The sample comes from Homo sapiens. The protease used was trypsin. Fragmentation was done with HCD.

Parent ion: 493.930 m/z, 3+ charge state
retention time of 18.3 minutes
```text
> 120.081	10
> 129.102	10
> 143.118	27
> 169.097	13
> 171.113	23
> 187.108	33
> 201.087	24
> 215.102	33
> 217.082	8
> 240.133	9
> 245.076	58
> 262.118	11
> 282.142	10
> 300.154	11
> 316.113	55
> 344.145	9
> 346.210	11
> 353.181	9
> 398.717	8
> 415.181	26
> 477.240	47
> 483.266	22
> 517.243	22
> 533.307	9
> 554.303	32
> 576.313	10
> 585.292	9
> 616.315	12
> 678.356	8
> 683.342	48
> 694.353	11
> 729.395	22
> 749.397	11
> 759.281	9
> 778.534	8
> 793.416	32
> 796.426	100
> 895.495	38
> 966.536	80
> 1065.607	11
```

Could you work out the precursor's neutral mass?
In daltons, 1478.768, from (m/z − 1.00728) × 3.

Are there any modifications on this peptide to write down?
Yes. On the peptide: deamidation on Q9.

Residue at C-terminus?
K, that is, lysine.

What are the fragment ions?
129.102,y1-H2O
143.118,int AV-CO
171.113,int AV
187.108,a2
201.087,int EA
215.102,b2
217.082,int DE-CO
245.076,int DE
282.142,int EAV-H2O
300.154,int EAV
316.113,int DEA
344.145,b3
346.210,y3
398.717,y7++
415.181,b4
483.266,y4
533.307,y10++
554.303,y5
585.292,b6
683.342,y6
796.426,y7
895.495,y8
966.536,y9
1065.607,y10

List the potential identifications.
VDEAVAVLQ(deam)AHQAK (confidence 99%)

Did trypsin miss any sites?
None were missed.

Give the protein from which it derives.
Polyadenylate-binding protein 1 (PABPC1, P11940), residues 607 to 620 (shared; other genes: 1).

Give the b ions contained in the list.
b2, b3, b4 and b6.